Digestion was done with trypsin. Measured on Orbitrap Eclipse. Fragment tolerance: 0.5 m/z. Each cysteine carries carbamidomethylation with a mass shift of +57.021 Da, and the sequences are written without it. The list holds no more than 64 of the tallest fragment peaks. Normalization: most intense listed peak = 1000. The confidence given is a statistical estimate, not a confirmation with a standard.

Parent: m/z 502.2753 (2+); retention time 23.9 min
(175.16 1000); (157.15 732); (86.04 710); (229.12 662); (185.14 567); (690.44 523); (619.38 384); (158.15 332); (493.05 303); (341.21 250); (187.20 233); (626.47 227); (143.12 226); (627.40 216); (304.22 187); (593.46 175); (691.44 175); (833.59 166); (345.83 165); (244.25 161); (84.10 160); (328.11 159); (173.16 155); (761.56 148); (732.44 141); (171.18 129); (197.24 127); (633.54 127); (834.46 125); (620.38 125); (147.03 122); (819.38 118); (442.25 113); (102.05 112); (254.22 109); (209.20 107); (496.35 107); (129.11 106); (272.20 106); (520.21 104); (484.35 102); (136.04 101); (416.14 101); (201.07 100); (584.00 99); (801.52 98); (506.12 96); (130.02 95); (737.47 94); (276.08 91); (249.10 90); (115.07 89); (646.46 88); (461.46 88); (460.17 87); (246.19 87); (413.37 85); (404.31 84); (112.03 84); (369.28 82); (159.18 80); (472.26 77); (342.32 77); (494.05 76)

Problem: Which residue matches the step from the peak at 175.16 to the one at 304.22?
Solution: A residue mass of 129.04, that of glutamate (E), matches the observed gap of 129.06.

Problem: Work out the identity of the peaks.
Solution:
175.16: y1 +R
304.22: y2 +E
520.21: y4 +TD
619.38: y5 +V
732.44: y6 +I
833.59: y7 +T
171.18: b2 +AV
272.20: b3 +T
484.35: b5 +IV
157.15: y1-H2O
254.22: b3-H2O
143.12: a2
244.25: a3
493.05: prec-H2O 2+
86.04: immonium L/I
620.38: y5 13C

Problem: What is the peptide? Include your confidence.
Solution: AVTIVTDER (confidence 99%)

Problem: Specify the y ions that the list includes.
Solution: y1, y2, y4, y5, y6 and y7.